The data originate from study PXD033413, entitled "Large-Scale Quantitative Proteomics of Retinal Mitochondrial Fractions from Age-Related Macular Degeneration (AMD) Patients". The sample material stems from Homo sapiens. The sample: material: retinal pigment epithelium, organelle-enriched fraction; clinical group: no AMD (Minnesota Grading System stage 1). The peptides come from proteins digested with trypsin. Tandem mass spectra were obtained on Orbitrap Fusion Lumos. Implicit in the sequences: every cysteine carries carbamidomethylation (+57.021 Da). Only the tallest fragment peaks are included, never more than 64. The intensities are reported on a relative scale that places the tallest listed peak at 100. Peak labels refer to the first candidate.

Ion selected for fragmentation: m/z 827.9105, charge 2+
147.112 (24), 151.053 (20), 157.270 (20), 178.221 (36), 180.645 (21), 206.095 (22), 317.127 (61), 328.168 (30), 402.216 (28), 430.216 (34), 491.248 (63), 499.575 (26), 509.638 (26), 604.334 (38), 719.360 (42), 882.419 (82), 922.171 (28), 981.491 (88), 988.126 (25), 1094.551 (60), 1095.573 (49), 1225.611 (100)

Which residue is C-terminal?
Lysine [K].

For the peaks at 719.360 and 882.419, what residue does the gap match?
Subtraction gives 163.059, which matches the residue mass of tyrosine (Y) (163.063).

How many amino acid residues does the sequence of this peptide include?
Length: 15 residues.

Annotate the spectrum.
y1 = 147.11 | b4 = 317.13 | a5 = 402.22 | b5 = 430.22 | y4 = 491.25 | y5 = 604.33 | y6 = 719.36 | y7 = 882.42 | y8 = 981.49 | y10 = 1225.61

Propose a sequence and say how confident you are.
* GAMGIMLVYDITNEK, probability 99%